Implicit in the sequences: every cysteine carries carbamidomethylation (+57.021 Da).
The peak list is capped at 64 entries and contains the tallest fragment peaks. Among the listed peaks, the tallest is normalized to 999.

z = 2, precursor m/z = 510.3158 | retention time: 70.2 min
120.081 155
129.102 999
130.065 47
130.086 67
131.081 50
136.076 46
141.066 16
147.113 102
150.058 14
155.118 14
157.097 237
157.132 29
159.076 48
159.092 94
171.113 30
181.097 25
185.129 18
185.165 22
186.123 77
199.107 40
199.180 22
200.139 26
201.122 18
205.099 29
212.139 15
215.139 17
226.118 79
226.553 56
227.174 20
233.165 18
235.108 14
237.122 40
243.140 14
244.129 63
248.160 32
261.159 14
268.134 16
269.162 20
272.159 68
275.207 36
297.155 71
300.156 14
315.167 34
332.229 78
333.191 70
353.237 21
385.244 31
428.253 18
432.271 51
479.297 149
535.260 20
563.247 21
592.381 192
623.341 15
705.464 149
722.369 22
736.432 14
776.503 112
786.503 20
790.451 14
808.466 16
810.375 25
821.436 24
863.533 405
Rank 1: GVSAILFGKK
Estimated confidence: 99%
Competing matches: none
Modifications: none
Calculated mass: 1018.6175 Da
Precursor mass error: -0.5 ppm
Intensity explained: 81%
Taxon: Fervidobacterium pennivorans
Peptide ends: one end was not made by the enzyme
Stretches of unproven order: G1-V2
Peak annotations: 120.081 Imm-F | 129.102 a_2+ | 130.086 y_1-NH3+ | 131.081 int. SA-CO | 141.066 int. SA-H2O | 147.113 y_1+ | 157.097 b_2+ | 157.132 int. AI-CO | 159.076 int. SA | 185.129 int. AI | 186.123 int. GK | 199.180 int. IL-CO | 226.118 b_3-H2O+ | 227.174 int. IL | 233.165 int. LF-CO | 244.129 b_3+ | 261.159 int. LF | 272.159 int. SAI | 275.207 y_2+ | 297.155 b_4-H2O+ | 315.167 b_4+ | 332.229 y_3+ | 333.191 int. FGK | 353.237 y_6++ | 385.244 int. SAIL | 428.253 b_5+ | 432.271 y_8++ | 479.297 y_4+ | 592.381 y_5+ | 705.464 y_6+ | 776.503 y_7+ | 863.533 y_8+

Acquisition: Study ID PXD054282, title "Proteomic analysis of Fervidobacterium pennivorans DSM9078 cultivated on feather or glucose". Sample: Fervidobacterium pennivorans DSM 9078. Sample details: strain: DSM 9078; genome: CP003260. Digest: trypsin. Instrument for these spectra: Orbitrap Exploris 480.